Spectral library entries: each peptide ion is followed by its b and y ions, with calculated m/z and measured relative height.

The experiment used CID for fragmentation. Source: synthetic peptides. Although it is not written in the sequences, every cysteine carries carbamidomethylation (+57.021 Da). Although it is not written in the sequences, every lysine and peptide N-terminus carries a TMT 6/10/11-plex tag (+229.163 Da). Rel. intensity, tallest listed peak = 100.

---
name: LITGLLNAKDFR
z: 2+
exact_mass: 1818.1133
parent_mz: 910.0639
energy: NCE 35
x: [322.187,343.254,437.214,456.338,557.386,603.364,614.407,631.875,682.398,691.960,727.492,738.940,749.474,794.472,823.008,840.576,865.509,954.619,979.552,1025.656,1092.636,1205.720,1262.742,1363.790,1382.914,1476.874,1497.940,1645.009]
intensity: [50.0,19.0,2.0,16.0,9.0,1.0,22.0,1.0,4.0,2.0,13.0,5.0,8.0,3.0,12.0,12.0,8.0,5.0,11.0,3.0,13.0,5.0,18.0,34.0,6.0,21.0,100.0,6.0]
label: ["y2","b1","y3","b2","b3","y8^2+","b4","y9^2+","y10^2+","b9^2+","b5","y11^2+","b10^2+","y4","b11^2+","b6","y5","b7","y6","b8","y7","y8","y9","y10","b9","y11","b10","b11"]

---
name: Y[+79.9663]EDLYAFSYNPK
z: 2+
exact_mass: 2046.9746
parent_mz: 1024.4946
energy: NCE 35
x: [376.276,473.328,587.371,602.242,717.269,750.435,830.353,837.467,984.535,993.417,1055.572,1064.454,1211.522,1218.636,1298.554,1331.720,1446.747,1461.618,1575.661,1672.713]
intensity: [12.0,65.0,13.0,7.0,65.0,13.0,18.0,38.0,100.0,37.0,29.0,31.0,34.0,20.0,3.0,51.0,8.0,2.0,60.0,3.0]
label: ["y1","y2","y3","b2","b3","y4","b4","y5","y6","b5","y7","b6","b7","y8","b8","y9","y10","b9","b10","b11"]

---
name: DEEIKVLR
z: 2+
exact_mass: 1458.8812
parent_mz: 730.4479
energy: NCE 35
x: [288.203,345.197,387.271,429.310,474.240,493.832,537.316,558.353,586.850,603.282,643.392,716.366,744.529,857.613,986.656,1073.624,1115.699,1172.693,1285.777]
intensity: [2.0,23.0,4.0,9.0,16.0,9.0,10.0,100.0,20.0,26.0,36.0,5.0,9.0,26.0,15.0,6.0,17.0,10.0,30.0]
label: ["y2","b1","y3","y5^2+","b2","y6^2+","b5^2+","y7^2+","b6^2+","b3","b7^2+","b4","y4","y5","y6","b5","y7","b6","b7"]

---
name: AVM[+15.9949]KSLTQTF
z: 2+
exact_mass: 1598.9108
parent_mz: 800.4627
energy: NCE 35
x: [267.134,301.207,395.193,400.276,496.240,547.311,552.846,603.370,609.324,650.363,667.399,696.356,717.923,904.569,991.601,1053.614,1104.685,1200.650,1205.733,1299.718]
intensity: [1.0,20.0,3.0,21.0,15.0,5.0,28.0,22.0,2.0,2.0,100.0,33.0,55.0,6.0,4.0,13.0,10.0,9.0,8.0,7.0]
label: ["y2","b1","y3","b2","y4","b3","b6^2+","b7^2+","y5","y9^2+","b8^2+","y6","b9^2+","b4","b5","y7","b6","y8","b7","y9"]

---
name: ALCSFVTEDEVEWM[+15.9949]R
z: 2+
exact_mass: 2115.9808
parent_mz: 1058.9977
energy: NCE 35
x: [574.322,808.422,865.387,907.491,980.414,1008.539,1137.581,1210.505,1252.608,1381.651,1480.719,1543.673,1609.762]
intensity: [20.0,20.0,40.0,60.0,20.0,20.0,20.0,20.0,100.0,20.0,20.0,20.0,60.0]
label: ["b3","b5","y6","b6","y7","b7","b8","y9","b9","b10","b11","y12","b12"]

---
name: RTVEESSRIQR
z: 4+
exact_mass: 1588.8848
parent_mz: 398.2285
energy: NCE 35
x: [175.119,193.639,208.634,220.470,244.163,249.480,286.685,292.495,293.697,303.178,330.201,335.509,358.219,368.532,373.717,386.271,392.217,416.262,422.740,429.912,438.238,466.256,472.598,487.319,502.760,509.772,552.294,572.363,587.823,602.818]
intensity: [23.0,9.5,4.1,1.4,8.1,6.8,6.8,1.4,4.1,21.6,12.2,5.4,27.0,6.8,100.0,39.2,39.2,27.0,43.2,9.5,60.8,13.5,67.6,8.1,60.8,23.0,21.6,2.7,1.4,10.8]
label: ["y1","b1^2+","y3^2+","y5^3+","b2^2+","y6^3+","y4^2+","y7^3+","b3^2+","y2","y5^2+","y8^3+","b4^2+","y9^3+","y6^2+","b1","b8^3+","y3","b5^2+","b9^3+","y7^2+","b6^2+","b10^3+","b2","y8^2+","b7^2+","y9^2+","y4","b8^2+","y10^2+"]

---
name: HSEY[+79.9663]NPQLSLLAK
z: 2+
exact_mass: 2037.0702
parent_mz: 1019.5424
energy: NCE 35
x: [367.229,376.276,447.313,454.261,519.218,549.858,560.397,583.304,639.789,673.481,683.306,728.394,760.513,796.390,826.333,831.908,836.431,873.597,940.376,1001.656,1037.429,1098.708,1165.488,1212.751,1278.572,1365.604,1455.781,1478.688,1584.824,1591.772,1662.809,1671.856]
intensity: [17.0,39.0,38.0,10.0,1.0,2.0,29.0,26.0,3.0,21.0,2.0,3.0,51.0,3.0,12.0,3.0,2.0,29.0,86.0,100.0,3.0,81.0,17.0,21.0,30.0,2.0,17.0,6.0,5.0,23.0,23.0,27.0]
label: ["b1","y1","y2","b2","b6^2+","y8^2+","y3","b3","b8^2+","y4","b9^2+","y10^2+","y5","b11^2+","b4","b12^2+","y12^2+","y6","b5","y7","b6","y8","b7","y9","b8","b9","y10","b10","y11","b11","b12","y12"]

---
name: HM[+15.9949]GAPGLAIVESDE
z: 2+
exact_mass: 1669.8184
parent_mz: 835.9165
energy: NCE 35
x: [350.119,455.244,479.162,490.763,547.305,578.230,596.839,642.323,661.360,691.314,704.876,739.376,762.352,796.397,909.481,980.518,1029.510,1093.603,1192.671]
intensity: [4.5,27.3,9.1,86.4,77.3,31.8,45.5,72.7,50.0,13.6,22.7,4.5,100.0,9.1,27.3,36.4,54.5,68.2,36.4]
label: ["y3","b7^2+","y4","b8^2+","b9^2+","y5","b10^2+","b4","b11^2+","y6","b12^2+","b5","y7","b6","b7","b8","y10","b9","b10"]

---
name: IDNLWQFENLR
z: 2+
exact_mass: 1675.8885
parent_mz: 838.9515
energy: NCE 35
x: [288.203,343.254,402.246,403.711,458.281,531.289,572.324,667.828,678.357,685.408,806.416,871.488,992.495,999.546,1105.579,1146.615,1219.622,1275.657,1334.649,1389.700,1502.784]
intensity: [2.0,14.0,17.0,2.0,76.0,6.0,32.0,2.0,17.0,47.0,20.0,33.0,45.0,45.0,19.0,16.0,100.0,27.0,40.0,12.0,11.0]
label: ["y2","b1","y3","y6^2+","b2","y4","b3","y10^2+","y5","b4","y6","b5","y7","b6","y8","b7","y9","b8","y10","b9","b10"]

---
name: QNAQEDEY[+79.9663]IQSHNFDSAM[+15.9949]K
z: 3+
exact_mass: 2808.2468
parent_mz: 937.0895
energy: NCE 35
x: [358.229,376.276,472.272,523.311,529.263,543.309,594.348,597.792,641.308,671.367,681.380,705.338,761.880,796.407,800.410,876.875,883.395,915.437,943.476,1005.429,1007.431,1044.479,1057.519,1064.944,1108.460,1133.980,1143.979,1169.498,1194.578,1217.496,1226.520,1281.609,1287.509,1400.593,1528.652]
intensity: [2.0,4.0,2.0,2.0,2.0,3.0,1.0,4.0,4.0,4.0,11.0,2.0,2.0,10.0,6.0,5.0,46.0,100.0,2.0,2.0,8.0,5.0,8.0,26.0,2.0,1.0,2.0,2.0,3.0,3.0,2.0,3.0,6.0,6.0,4.0]
label: ["b1","y1","b2","y2","y7^2+","b3","y3","y8^2+","y9^2+","b4","y4","y10^2+","y11^2+","y5","b5","b12^2+","y12^2+","b6","y6","y14^2+","b14^2+","b7","y7","b15^2+","b16^2+","y16^2+","b17^2+","y17^2+","y8","b18^2+","y18^2+","y9","b8","b9","b10"]

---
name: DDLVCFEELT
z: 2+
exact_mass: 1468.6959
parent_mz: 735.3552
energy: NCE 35
x: [233.150,345.197,491.235,573.308,638.303,672.377,798.334,832.407,897.402,979.476,1108.518,1237.561]
intensity: [8.3,4.2,4.2,33.3,16.7,100.0,41.7,45.8,12.5,41.7,20.8,58.3]
label: ["y2","b1","y4","b3","y5","b4","y6","b5","y7","b6","b7","b8"]

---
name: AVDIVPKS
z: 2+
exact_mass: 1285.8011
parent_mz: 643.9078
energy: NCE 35
x: [301.207,400.276,463.308,515.303,560.361,591.387,628.387,659.429,727.455,772.513,887.540,986.608]
intensity: [18.0,14.0,3.0,99.0,100.0,27.0,33.0,23.0,61.0,56.0,20.0,14.0]
label: ["b1","b2","y2","b3","y3","b7^2+","b4","y4","b5","y5","y6","y7"]